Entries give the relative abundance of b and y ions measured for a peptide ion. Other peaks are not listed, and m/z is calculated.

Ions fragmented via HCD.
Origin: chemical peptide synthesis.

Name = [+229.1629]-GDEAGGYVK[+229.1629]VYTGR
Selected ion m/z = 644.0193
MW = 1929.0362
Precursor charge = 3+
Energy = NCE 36
175.119=0.74 (y1)
232.140=0.10 (y2)
287.192=0.11 (b1)
333.188=0.08 (y3)
402.219=0.47 (b2)
476.793=0.10 (y6^2)
496.251=0.15 (y4)
526.327=0.13 (y7^2)
531.261=0.31 (b3)
595.320=0.12 (y5)
602.298=0.15 (b4)
607.858=0.06 (y8^2)
636.369=0.12 (y9^2)
659.320=0.13 (b5)
664.880=0.16 (y10^2)
668.369=1.00 (b9^2)
700.398=0.44 (y11^2)
716.341=0.49 (b6)
717.903=0.55 (b10^2)
764.920=0.53 (y12^2)
799.435=0.28 (b11^2)
822.433=0.11 (y13^2)
849.959=0.18 (b12^2)
878.470=0.54 (b13^2)
879.405=0.43 (b7)
952.578=0.18 (y6)
978.473=0.17 (b8)
1051.646=0.11 (y7)
1328.752=0.13 (y10)

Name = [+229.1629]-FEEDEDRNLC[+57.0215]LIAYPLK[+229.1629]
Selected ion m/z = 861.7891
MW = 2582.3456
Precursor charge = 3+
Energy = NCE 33
293.710=0.07 (y3^2)
376.276=0.69 (y1)
377.239=0.11 (b1)
489.360=0.18 (y2)
506.281=0.13 (b2)
575.764=0.06 (b7^2)
586.413=1.00 (y3)
632.786=0.05 (b8^2)
635.324=0.09 (b3)
689.328=0.05 (b9^2)
749.476=0.30 (y4)
750.351=0.28 (b4)
769.343=0.28 (b10^2)
795.474=0.20 (y11^2)
820.513=0.28 (y5)
825.885=0.33 (b11^2)
852.987=0.14 (y12^2)
879.393=0.12 (b5)
882.427=0.34 (b12^2)
917.508=0.18 (y13^2)
917.946=0.45 (b13^2)
933.597=0.11 (y6)
975.022=0.04 (y14^2)
994.420=0.23 (b6)
999.477=0.20 (b14^2)
1039.543=0.06 (y15^2)
1046.681=0.03 (y7)
1048.004=0.03 (b15^2)
1104.064=0.05 (y16^2)
1150.521=0.02 (b7)
1650.763=0.03 (b11)
1763.847=0.03 (b12)
1834.884=0.05 (b13)

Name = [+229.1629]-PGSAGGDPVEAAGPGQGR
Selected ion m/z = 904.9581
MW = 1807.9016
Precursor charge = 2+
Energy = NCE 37
175.119=0.06 (y1)
384.244=0.06 (b2)
471.276=0.13 (b3)
514.273=0.04 (y5)
542.314=0.07 (b4)
571.295=0.10 (y6)
599.335=0.04 (b5)
642.332=0.04 (y7)
656.357=0.04 (b6)
713.369=0.19 (y8)
771.383=0.81 (b7)
842.411=0.04 (y9)
967.505=0.06 (b9)
1038.533=1.00 (y11)
1096.547=0.07 (b10)
1167.584=0.05 (b11)
1210.581=0.03 (y13)
1238.621=0.06 (b12)
1267.603=0.05 (y14)
1295.643=0.04 (b13)

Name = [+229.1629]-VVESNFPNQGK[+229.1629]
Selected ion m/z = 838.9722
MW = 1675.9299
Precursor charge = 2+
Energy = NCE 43
329.239=1.00 (b1)
376.276=0.19 (y1)
428.307=0.38 (b2)
433.297=0.34 (y2)
557.350=0.40 (b3)
561.356=0.12 (y3)
644.382=0.21 (b4)
675.399=0.08 (y4)
758.425=0.31 (b5)
772.451=0.38 (y5)
905.493=0.06 (b6)
919.520=0.05 (y6)
1116.589=0.01 (b8)
1120.595=0.02 (y8)

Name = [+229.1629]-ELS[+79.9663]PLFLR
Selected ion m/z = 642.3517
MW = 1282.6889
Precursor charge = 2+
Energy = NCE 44
175.119=1.00 (y1)
288.203=0.19 (y2)
359.213=0.80 (b1)
435.271=0.13 (y3)
472.297=0.28 (b2)
645.408=0.43 (y5)
849.432=0.04 (b5)